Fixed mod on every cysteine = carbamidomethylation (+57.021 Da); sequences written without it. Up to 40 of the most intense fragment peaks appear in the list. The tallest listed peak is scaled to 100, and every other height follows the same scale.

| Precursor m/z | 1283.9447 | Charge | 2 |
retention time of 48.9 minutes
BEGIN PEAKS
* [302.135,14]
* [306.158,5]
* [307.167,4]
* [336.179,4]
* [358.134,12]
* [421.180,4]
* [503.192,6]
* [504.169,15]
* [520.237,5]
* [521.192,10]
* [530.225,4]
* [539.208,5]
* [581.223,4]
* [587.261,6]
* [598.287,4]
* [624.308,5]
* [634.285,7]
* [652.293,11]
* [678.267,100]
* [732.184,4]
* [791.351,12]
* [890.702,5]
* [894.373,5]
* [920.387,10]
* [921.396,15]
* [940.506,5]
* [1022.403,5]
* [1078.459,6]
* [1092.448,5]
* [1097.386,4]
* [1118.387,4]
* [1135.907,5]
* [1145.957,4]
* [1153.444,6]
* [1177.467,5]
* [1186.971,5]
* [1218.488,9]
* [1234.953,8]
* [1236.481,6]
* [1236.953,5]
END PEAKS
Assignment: SNSSYLGS(+79.97)DEMGS(+79.97)GDELPCDMR - probable, 95%
Modified residues: phosphorylation on S8 and phosphorylation on S13; Molecular formula: C94H149N27O47P2S3; Monoisotopic mass: 2565.8737 Da; Bond coverage: 9 of 21; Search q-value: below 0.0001; Protein match: Phosphatidylinositol 3,4,5-trisphosphate-dependent Rac exchanger 1 protein (PREX1, Q8TCU6); Position in protein: 1188-1209
Ion assignments:
y2: 306.16
y3: 421.18
y4: 581.22
y5: 678.27
y6: 791.35
y7: 920.39
y9: 1092.45
b5: 539.21
b6: 652.29
y11-H3PO4: 1218.49
b4-H2O: 358.13
b5-H2O: 521.19
b6-H2O: 634.29
b10-H3PO4: 1022.40
b11-H3PO4: 1153.44
precursor-H3PO4^2: 1234.95

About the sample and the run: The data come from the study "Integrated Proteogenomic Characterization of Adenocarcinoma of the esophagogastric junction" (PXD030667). The material is from Homo sapiens. The digesting enzyme was trypsin. Acquired on autoflex.